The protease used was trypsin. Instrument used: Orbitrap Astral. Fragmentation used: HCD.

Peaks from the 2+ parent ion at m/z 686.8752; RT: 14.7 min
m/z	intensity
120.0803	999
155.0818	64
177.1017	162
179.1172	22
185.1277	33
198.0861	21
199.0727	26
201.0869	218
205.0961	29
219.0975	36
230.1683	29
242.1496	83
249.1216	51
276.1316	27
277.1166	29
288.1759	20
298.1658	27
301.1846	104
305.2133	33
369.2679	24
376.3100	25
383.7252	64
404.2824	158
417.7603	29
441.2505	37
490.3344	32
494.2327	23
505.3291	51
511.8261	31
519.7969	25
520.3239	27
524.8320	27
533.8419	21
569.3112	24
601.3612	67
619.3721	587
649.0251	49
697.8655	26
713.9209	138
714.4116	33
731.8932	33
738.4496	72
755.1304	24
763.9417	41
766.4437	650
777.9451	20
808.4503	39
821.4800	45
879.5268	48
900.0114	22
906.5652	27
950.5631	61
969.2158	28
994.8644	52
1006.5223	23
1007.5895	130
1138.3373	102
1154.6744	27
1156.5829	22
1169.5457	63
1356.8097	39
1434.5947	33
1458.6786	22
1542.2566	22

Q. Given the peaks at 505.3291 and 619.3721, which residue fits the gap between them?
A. The two peaks differ by 114.0430; this matches asparagine (N), residue mass 114.0429.

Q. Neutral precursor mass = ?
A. The expression (m/z − 1.00728) × 2 evaluates to 1371.736 Da.

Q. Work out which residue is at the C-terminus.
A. Alanine, written A.

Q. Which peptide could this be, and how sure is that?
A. [TMTpro]-VTNFLAGFEA
Match confidence: 99%

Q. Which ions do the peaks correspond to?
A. [(120.0803, "F immonium"), (177.1017, "internal-GF-CO"), (185.1277, "internal-LA"), (201.0869, "y2-H2O+"), (205.0961, "internal-GF"), (219.0975, "y2+"), (242.1496, "internal-LAG"), (249.1216, "internal-FE-CO"), (277.1166, "internal-FE"), (305.2133, "tag ion"), (404.2824, "b1+"), (494.2327, "y5+"), (505.3291, "b2+"), (601.3612, "b3-H2O+"), (619.3721, "b3+"), (738.4496, "a4+"), (766.4437, "b4+"), (879.5268, "b5+"), (950.5631, "b6+"), (1007.5895, "b7+")]

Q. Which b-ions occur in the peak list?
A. b1, b2, b3, b4, b5, b6 and b7.

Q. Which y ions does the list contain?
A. y2 and y5.